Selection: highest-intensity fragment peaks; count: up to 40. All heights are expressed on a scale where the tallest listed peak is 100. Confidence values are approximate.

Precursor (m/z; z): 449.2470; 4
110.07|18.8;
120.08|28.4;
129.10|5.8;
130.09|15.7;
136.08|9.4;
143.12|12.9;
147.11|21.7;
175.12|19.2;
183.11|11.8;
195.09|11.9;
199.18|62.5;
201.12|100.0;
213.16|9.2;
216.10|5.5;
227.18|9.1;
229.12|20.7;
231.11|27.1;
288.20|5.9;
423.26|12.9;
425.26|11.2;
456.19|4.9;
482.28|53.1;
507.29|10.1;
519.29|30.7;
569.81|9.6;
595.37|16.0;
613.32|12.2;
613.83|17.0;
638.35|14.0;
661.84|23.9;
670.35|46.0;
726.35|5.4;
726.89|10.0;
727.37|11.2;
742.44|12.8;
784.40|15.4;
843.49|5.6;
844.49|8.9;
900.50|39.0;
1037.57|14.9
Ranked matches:
#1 LIDLNSTHGTFLGHIR (confidence 0.99)
Elemental formula: C80H128N24O23
Calculated monoisotopic mass: 1792.9584 Da
Error: +0.3 ppm
Explained intensity: 78%
Bonds covered: 14 of 15
Taxon: Homo sapiens
Measured neutral mass: 1792.959 Da
Identified fragments: imm(H) at 110.07 | imm(F) at 120.08 | y1 at 175.12 | int(HG) at 195.09 | a2 at 199.18 | int(ID-28) at 201.12 | b2 at 227.18 | int(ID) at 229.12 | y2 at 288.20 | y3 at 425.26 | y4 at 482.28 | y9^2 at 519.29 | y10^2 at 569.81 | y5 at 595.37 | y11^2 at 613.32 | y11^2 M+1 at 613.83 | b6-18 at 638.35 | y12-17^2 at 661.84 | y12^2 at 670.35 | y13^2 at 726.89 | y6 at 742.44 | y14^2 at 784.40 | y7 at 843.49 | y8 at 900.50 | y9 at 1037.57

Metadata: Organism(s): Homo sapiens. Fragmented using HCD.